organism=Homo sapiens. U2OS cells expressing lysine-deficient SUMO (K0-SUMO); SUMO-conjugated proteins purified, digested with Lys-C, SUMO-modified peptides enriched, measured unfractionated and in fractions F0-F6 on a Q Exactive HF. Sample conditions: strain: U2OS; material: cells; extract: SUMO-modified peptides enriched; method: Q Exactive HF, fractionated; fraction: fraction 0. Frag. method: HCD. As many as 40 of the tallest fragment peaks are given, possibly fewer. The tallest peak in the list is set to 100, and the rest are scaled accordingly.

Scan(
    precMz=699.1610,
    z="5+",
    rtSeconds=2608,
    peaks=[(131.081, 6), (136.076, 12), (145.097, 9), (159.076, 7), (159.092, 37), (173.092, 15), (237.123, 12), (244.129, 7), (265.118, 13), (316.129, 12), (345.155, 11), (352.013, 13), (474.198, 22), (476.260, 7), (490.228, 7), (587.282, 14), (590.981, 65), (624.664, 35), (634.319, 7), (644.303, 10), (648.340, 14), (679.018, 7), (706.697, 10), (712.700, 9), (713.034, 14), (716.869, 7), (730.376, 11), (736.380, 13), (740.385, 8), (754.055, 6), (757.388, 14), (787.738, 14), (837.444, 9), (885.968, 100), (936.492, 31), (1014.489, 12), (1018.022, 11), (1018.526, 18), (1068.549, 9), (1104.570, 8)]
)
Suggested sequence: SAWELGIEAGVTAATYTPGALHPHLAHYHAPPR
Confidence in the match: very high
Modifications: none
Formula: C160H235N45O44
Calculated monoisotopic mass: 3490.7535 Da
Bonds covered: 16 of 32
From protein: E3 ubiquitin-protein ligase Arkadia (RNF111, Q6ZNA4)
Position in protein: 806-838
Organism: Homo sapiens
Precursor neutral mass: 3490.769 Da
Peak labels:
a2: 131.08
Y immonium: 136.08
internal-TA-CO: 145.10
b2: 159.08
W immonium: 159.09
internal-TA: 173.09
internal-TY-CO: 237.12
internal-TAA: 244.13
internal-TY: 265.12
internal-WE: 316.13
b3: 345.16
b4: 474.20
internal-PGALH: 476.26
b5: 587.28
y16^3: 590.98
y17^3: 624.66
b6: 644.30
y11^2: 648.34
y18^3: 679.02
y19^3: 712.70
y19^3 iso1: 713.03
y12^2: 716.87
y20^3: 736.38
y6: 740.39
b7: 757.39
y15^2: 837.44
y16^2: 885.97
y17^2: 936.49
b10: 1014.49
y18^2: 1018.02
y18^2 iso1: 1018.53
y19^2: 1068.55